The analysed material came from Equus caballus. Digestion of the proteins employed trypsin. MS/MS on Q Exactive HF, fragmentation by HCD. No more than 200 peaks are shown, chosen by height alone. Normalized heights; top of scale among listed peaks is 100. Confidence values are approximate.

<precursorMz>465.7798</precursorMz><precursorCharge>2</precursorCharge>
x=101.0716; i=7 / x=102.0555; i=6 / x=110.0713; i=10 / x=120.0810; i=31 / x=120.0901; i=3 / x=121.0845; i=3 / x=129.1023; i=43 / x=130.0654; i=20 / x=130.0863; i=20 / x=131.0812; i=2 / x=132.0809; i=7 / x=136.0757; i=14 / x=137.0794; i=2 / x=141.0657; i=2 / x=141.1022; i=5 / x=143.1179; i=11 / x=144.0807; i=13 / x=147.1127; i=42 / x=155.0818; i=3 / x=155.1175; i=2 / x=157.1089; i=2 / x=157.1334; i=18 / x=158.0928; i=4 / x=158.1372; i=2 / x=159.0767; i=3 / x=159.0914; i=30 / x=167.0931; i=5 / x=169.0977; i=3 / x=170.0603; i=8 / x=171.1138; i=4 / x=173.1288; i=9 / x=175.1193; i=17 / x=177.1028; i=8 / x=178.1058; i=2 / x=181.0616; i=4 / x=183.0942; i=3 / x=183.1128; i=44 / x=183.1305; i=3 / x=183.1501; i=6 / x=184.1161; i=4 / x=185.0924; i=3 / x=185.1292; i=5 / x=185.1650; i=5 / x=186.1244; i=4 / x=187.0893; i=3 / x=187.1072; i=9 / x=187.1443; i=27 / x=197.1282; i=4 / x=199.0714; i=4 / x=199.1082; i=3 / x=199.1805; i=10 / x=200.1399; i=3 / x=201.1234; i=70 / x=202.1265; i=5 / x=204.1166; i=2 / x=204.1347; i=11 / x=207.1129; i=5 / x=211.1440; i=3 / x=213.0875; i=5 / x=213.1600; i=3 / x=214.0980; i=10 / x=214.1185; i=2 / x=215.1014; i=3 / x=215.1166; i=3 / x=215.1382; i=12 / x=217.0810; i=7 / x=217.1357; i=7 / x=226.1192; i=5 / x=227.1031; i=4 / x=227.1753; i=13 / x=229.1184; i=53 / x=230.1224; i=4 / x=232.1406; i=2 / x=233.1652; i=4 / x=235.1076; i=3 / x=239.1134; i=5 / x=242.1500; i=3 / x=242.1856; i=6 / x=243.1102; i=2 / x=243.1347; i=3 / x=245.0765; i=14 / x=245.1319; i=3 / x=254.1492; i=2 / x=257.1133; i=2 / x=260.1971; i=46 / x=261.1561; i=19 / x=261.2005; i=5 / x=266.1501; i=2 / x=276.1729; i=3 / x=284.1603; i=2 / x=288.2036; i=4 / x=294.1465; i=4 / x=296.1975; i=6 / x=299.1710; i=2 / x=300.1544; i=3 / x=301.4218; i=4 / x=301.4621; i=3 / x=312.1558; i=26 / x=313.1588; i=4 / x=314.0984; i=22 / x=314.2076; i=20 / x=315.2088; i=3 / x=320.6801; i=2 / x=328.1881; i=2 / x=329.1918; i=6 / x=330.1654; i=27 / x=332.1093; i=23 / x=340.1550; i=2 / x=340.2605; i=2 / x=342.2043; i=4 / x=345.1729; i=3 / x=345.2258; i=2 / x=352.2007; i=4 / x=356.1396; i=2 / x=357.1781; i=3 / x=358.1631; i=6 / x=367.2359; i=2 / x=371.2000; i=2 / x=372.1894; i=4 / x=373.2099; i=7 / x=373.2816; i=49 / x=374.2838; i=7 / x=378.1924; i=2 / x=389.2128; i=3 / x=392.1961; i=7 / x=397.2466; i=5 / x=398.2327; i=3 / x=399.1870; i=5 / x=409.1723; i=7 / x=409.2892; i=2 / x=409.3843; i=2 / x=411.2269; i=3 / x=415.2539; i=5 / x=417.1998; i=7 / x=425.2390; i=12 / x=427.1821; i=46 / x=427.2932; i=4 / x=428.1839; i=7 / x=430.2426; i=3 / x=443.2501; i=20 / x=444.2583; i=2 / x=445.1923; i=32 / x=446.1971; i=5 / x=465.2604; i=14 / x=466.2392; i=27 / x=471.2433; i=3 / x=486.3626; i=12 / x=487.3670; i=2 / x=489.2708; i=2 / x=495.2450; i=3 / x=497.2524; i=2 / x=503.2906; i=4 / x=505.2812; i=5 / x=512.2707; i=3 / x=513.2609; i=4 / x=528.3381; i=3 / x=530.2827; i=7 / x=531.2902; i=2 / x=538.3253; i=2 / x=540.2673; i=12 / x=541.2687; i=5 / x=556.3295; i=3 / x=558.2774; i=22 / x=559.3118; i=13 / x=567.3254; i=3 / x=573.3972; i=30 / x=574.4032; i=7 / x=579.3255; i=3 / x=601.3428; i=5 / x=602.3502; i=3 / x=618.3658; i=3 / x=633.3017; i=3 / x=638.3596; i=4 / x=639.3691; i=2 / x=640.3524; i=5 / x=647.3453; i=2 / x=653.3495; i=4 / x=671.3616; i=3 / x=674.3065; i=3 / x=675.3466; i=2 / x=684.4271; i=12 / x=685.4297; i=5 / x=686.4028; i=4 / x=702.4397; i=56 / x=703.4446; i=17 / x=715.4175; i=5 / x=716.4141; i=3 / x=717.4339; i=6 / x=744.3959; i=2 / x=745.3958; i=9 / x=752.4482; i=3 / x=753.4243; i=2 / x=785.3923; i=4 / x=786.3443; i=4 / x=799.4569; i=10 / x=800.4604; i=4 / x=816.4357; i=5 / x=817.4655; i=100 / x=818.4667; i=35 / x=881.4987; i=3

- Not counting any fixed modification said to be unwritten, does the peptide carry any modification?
  No, none.

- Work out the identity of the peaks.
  [(147.1127, "y_1+"), (260.1971, "y_2+"), (373.2816, "y_3+"), (486.3626, "y_4+"), (573.3972, "y_5+"), (702.4397, "y_6+"), (817.4655, "y_7+"), (229.1184, "b_2+"), (358.1631, "b_3+"), (445.1923, "b_4+"), (558.2774, "b_5+"), (671.3616, "b_6+"), (129.1023, "y_1-H2O+"), (130.0863, "y_1-NH3+"), (242.1856, "y_2-H2O+"), (684.4271, "y_6-H2O+"), (799.4569, "y_7-H2O+"), (427.1821, "b_4-H2O+"), (540.2673, "b_5-H2O+"), (653.3495, "b_6-H2O+"), (201.1234, "a_2+"), (330.1654, "a_3+"), (417.1998, "a_4+"), (530.2827, "a_5+"), (199.0714, "int(ES-H2O)"), (199.1805, "int(IL-CO)"), (217.0810, "int(ES)"), (227.1753, "int(IL)"), (245.0765, "int(DE)"), (296.1975, "int(SIL-H2O)"), (314.0984, "int(DES-H2O)"), (314.2076, "int(SIL)"), (332.1093, "int(DES)"), (340.2605, "int(ILL)"), (427.2932, "int(SILL)"), (443.2501, "int(ESIL)"), (102.0555, "imm(E)"), (202.1265, "a_2+ 13C"), (230.1224, "b_2+ 13C"), (261.2005, "y_2+ 13C"), (315.2088, "int(SIL) 13C"), (374.2838, "y_3+ 13C"), (428.1839, "b_4-H2O+ 13C"), (446.1971, "b_4+ 13C"), (487.3670, "y_4+ 13C"), (531.2902, "a_5+ 13C"), (541.2687, "b_5-H2O+ 13C"), (574.4032, "y_5+ 13C"), (685.4297, "y_6-H2O+ 13C"), (703.4446, "y_6+ 13C"), (800.4604, "y_7-H2O+ 13C"), (818.4667, "y_7+ 13C")]

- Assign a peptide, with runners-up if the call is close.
  LDESILLK - 99%

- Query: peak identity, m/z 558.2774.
  The m/z 558.2774 peak is b_5+, meaning the first 5 residues (LDESI), charge 1+.

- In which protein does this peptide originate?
  Hexokinase-2 (HK2, A2PYL6), residues 611 to 618.

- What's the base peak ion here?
  mz=817.4655; ion=y_7+; description=the last 7 residues (DESILLK), charge 1+

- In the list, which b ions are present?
  b2, b3, b4, b5 and b6.